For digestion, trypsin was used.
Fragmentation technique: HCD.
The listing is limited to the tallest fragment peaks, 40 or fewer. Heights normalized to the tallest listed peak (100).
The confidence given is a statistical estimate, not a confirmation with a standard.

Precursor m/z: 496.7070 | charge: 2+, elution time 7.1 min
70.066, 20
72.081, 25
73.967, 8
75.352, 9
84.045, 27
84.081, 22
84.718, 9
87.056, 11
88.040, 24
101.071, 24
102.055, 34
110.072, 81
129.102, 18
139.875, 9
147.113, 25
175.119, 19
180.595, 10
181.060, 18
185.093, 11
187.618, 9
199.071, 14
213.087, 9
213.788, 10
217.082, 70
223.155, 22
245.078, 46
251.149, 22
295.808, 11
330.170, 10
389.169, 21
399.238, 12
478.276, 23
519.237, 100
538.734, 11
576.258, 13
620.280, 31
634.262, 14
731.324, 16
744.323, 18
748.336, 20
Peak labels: y1 = 175.119; y4 = 519.237; y5 = 620.280; y6 = 748.336; b2 = 245.078; y6-NH3 = 731.324; a1 = 88.040; a2 = 217.082; imm(P) = 70.066; imm(E-H2O) = 84.045; imm(Q) = 101.071; imm(E) = 102.055
Putative IDs:
1. DEQTPC(cam)SR (good, 90%)
Chemical formula: C37H61N13O17S; Precursor mass error: -3.5 ppm; Bond coverage: 4 of 7; Stretches of unproven order: D1-E2, P5-S7